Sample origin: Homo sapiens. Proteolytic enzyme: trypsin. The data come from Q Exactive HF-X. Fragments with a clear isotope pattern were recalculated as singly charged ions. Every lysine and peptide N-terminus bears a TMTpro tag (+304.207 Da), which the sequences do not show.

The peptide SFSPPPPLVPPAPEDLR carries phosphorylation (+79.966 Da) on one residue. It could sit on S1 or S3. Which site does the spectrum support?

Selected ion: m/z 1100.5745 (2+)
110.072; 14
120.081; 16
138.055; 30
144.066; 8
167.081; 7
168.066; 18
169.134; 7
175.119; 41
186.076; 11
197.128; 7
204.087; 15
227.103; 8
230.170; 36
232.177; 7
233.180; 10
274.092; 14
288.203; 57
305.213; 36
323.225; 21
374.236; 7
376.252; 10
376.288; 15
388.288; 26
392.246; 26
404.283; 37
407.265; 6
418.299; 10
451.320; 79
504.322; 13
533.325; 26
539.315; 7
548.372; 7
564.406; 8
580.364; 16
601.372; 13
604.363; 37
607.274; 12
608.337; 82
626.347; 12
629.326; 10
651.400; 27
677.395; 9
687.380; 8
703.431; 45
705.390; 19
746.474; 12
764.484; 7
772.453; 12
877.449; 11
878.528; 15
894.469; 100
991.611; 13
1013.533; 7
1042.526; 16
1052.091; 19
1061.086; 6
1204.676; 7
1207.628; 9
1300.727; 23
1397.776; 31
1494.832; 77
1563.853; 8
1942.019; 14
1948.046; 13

The residue carrying it is S3: SFS(+79.97)PPPPLVPPAPEDLR. A modification at S3 accounts for b1 at 392.246 and b2 at 539.315, whereas one at S1 does not.

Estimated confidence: firm, 99%
Peaks accounted for: 175.119 = y1, 288.203 = y2, 629.326 = y5, 894.469 = y8, 1300.727 = y12, 1397.776 = y13, 1494.832 = y14, 392.246 = b1, 539.315 = b2, 877.449 = y8-NH3, 1563.853 = y15-H3PO4, 608.337 = b3-H3PO4, 705.390 = b4-H3PO4, 407.265 = internal-PPLV, 504.322 = internal-PPPLV, 601.372 = internal-PPPPLV, 607.274 = internal-PPAPED, 120.081 = F immonium, 305.213 = tag ion